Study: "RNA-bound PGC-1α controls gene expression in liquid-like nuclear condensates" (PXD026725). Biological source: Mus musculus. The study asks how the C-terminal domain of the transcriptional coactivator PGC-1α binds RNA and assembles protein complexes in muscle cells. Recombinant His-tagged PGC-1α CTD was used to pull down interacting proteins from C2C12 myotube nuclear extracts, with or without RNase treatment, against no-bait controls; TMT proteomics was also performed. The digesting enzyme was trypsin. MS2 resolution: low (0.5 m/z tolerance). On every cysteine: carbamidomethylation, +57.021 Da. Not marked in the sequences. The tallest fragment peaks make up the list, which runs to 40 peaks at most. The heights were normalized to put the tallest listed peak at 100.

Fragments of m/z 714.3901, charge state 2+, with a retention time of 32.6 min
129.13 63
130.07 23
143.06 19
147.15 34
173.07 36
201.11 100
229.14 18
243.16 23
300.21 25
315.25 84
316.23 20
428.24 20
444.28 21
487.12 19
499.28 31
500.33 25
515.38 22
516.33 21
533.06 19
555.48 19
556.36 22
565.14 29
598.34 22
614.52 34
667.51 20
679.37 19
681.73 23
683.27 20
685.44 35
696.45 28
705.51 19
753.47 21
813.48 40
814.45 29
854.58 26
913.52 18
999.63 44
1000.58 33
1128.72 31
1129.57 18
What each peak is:
147.15  y1 +K
315.25  y3 +PA
428.24  y4 +L
556.36  y5 +Q
685.44  y6 +E
813.48  y7 +K
999.63  y9 +SV
1128.72  y10 +E
565.14  y10++
614.52  y11++ +V
679.37  y12++ +E
201.11  b2 +AE
300.21  b3 +V
129.13  y1-H2O
667.51  y6-H2O
173.07  a2
705.51  parent-H2O++
1129.57  y10 M+1
Leading candidate: AEVESVKEQLPAK
P(correct): 99%
Modified residues: none | Molecular formula: C62H106N16O22 | Precursor error: -0.8 ppm | Protein: Microtubule-associated protein 4 (Map4, P27546) | Termini: one end was not made by the enzyme